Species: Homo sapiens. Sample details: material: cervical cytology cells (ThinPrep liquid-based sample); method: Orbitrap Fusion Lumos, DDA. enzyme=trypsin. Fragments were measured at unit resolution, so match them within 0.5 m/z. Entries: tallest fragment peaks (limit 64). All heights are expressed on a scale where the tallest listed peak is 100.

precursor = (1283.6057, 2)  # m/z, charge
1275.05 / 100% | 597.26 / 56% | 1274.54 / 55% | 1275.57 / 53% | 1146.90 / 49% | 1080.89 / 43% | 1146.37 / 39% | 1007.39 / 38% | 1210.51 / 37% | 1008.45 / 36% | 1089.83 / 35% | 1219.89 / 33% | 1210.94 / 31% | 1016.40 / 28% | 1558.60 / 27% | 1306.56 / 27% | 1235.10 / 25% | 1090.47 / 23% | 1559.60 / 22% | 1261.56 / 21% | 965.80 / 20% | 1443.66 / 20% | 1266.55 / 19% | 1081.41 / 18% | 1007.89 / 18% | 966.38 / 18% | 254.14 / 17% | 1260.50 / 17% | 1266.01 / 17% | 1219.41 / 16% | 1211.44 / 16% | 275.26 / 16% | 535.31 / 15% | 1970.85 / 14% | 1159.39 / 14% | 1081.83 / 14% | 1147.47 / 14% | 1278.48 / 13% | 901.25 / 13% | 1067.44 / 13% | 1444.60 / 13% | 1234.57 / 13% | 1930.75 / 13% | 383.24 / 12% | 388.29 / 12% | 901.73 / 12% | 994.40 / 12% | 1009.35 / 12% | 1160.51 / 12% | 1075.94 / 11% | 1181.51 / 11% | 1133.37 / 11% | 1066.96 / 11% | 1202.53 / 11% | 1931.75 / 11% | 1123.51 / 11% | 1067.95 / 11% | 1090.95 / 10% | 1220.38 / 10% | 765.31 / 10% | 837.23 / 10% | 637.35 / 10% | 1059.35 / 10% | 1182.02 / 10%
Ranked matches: {"RPEVDVMC[+57.0215]TAFHDNEETFLKK": "98%"}
PTMs: carbamidomethylation on C8; Molecular formula: C111H172N30O36S2; Calculated monoisotopic mass: 2565.1992 Da; Precursor error: -0.9 ppm; Intensity explained: 42%; Bonds covered: 13 of 20; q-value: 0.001; From protein: Albumin (ALB, P02768); Observed mass: 2565.197 Da; Cleavage: one end was not made by the enzyme
Fragment ions: y2 (275.26); y3 (388.29); y4 (535.31); y6 (765.31); y9 (1123.51); y10 (1260.50); b2 (254.14); b3 (383.24); b5 (597.26); b10 (1159.39); b11 (1306.56); b12 (1443.66); b13 (1558.60); b16 (1930.75); b17 2+ (1016.40); b18 2+ (1089.83); b19 2+ (1146.90); b20 2+ (1210.51); precursor-H2O 2+ (1275.05); b10 isotope (1160.51); b12 isotope (1444.60); b13 isotope (1559.60); b16 isotope (1931.75)